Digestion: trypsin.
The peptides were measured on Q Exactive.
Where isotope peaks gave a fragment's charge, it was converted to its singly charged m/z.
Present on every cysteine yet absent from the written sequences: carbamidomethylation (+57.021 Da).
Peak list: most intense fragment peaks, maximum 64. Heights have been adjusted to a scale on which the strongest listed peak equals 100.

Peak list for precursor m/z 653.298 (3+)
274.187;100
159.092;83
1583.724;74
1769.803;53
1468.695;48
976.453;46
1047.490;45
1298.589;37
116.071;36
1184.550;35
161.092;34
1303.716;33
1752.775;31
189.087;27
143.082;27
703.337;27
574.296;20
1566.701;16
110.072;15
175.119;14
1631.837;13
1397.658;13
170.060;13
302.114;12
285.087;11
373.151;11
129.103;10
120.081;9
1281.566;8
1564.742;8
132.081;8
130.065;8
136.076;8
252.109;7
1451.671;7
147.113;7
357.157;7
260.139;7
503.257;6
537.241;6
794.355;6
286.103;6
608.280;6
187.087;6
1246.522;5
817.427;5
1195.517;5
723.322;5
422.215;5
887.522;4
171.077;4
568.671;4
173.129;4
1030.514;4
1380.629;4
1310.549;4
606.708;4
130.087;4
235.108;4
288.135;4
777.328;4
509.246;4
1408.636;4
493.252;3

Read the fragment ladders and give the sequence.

The precursor at m/z 653.298 with charge 3+ has a neutral mass of 1956.872 Da.

y series, C-terminal end first, starting from the mass of water plus a proton (19.018):
y1 175.119: +156.101 = R
y2 274.187: +99.068 = V
y4 503.257: +229.070 = a gap, perhaps D + N
y5 574.296: +71.039 = A
y6 703.337: +129.041 = E
y8 976.453: +273.116 = a gap, perhaps C(+57.02) + L/I, or S + W
y9 1047.490: +71.037 = A
y10 1184.550: +137.060 = H
y11 1298.589: +114.039 = N
y12 1397.658: +99.069 = V
y13 1468.695: +71.037 = A
y14 1583.724: +115.029 = D
y15 1769.803: +186.079 = W
Delta (MH+ - last y): 188.08 = a gap, perhaps G + M, or S + T

What the steps support is [188.08 Da]WDAVNHA[273.116 Da]EA[229.070 Da]VR; they leave the rest open.

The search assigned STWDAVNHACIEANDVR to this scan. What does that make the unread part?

- ST: calculated 188.080, observed 188.08
- C(+57.02)I: calculated 273.115, observed 273.116
- ND: calculated 229.070, observed 229.070
Calculated mass 1956.875 Da; observed 1956.872 Da.

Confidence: very high
Identified fragments:
Imm-H	110.072
Imm-W	159.092
a2	161.092
b2-H2O	171.077
y1	175.119
b2	189.087
NH internal	252.109
TW-CO internal	260.139
y2	274.187
TW internal	288.135
WD internal	302.114
b3-H2O	357.157
WDA internal	373.151
AVNH internal	422.215
y4	503.257
y5	574.296
y6	703.337
y8	976.453
y9	1047.490
y10	1184.550
y11-NH3	1281.566
y11	1298.589
y12-NH3	1380.629
y12	1397.658
y13-NH3	1451.671
y13	1468.695
y14-NH3	1566.701
y14	1583.724
y15-NH3	1752.775
y15	1769.803